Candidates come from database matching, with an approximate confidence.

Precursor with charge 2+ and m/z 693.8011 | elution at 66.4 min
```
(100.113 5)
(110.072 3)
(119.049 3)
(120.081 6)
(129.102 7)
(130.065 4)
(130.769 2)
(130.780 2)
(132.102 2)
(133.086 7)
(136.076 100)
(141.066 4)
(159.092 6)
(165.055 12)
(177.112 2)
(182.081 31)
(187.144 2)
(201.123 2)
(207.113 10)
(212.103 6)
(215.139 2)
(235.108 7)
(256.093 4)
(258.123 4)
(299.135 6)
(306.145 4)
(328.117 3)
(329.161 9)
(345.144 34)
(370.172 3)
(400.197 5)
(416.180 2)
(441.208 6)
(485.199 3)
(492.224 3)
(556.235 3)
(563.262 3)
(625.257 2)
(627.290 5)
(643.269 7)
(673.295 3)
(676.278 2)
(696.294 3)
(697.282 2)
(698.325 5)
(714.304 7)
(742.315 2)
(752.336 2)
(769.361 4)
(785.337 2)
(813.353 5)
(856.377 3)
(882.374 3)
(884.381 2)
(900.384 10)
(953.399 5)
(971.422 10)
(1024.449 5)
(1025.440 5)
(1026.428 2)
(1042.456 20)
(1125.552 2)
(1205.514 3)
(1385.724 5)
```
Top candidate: GTDPNSAAWAAYY [near certain, 98%]
Modified residues: none; Chemical formula: C63H83N15O21; Error: -0.8 ppm; Explained intensity: 75%; Bond coverage: 7 of 12; Source protein: Far upstream element-binding protein 1 (FUBP1, Q96AE4); Protein's organism: Homo sapiens; Order not fixed by the main ion series: G1-N5, S6-A7
Fragment ions: {"imm Y": 136.076, "b(2)-H2O+": 141.066, "imm W": 159.092, "y(1)+": 182.081, "int AY-CO": 207.113, "int PN": 212.103, "int AY": 235.108, "b(3)-H2O+": 256.093, "int AW": 258.123, "int PNS": 299.135, "int AAY": 306.145, "int AAW": 329.161, "y(2)+": 345.144, "int PNSA": 370.172, "int AAWA": 400.197, "y(3)+": 416.180, "int PNSAA": 441.208, "b(5)+": 485.199, "int WAAY": 492.224, "b(7)-H2O+": 625.257, "int PNSAAW": 627.290, "b(7)+": 643.269, "y(5)+": 673.295, "b(8)-H2O+": 696.294, "b(8)-NH3+": 697.282, "b(8)+": 714.304, "b(9)-H2O+": 882.374, "b(9)+": 900.384, "b(10)+": 971.422, "b(11)-H2O+": 1024.449, "b(11)-NH3+": 1025.440, "b(11)+": 1042.456, "b(12)+": 1205.514}

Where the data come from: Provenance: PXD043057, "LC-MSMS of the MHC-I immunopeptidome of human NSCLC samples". This one is from Homo sapiens. Sample details: material: lung tumor tissue; clinical group: non-small cell lung carcinoma; extract: MHC class I immunoprecipitation (W6/32), eluted peptides. The peptides were measured without protease digestion. Instrument used: orbitrap.